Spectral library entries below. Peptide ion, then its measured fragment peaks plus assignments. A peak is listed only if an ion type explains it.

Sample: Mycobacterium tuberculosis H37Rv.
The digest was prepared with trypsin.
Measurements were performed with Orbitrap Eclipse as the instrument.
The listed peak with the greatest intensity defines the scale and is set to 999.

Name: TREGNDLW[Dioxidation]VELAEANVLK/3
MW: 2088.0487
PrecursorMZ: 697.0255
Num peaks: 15
129.102 524 y1-H2O
147.113 327 y1
159.092 280 immonium W
260.198 364 y2
544.346 318 y5
673.292 931 b6
673.392 386 y6
744.428 886 y7
786.379 559 b7
857.512 447 y8
986.540 409 y9
994.495 460 y17²⁺
1004.449 999 b8
1085.612 350 y10
1232.561 461 b10
Posterior probability: 90%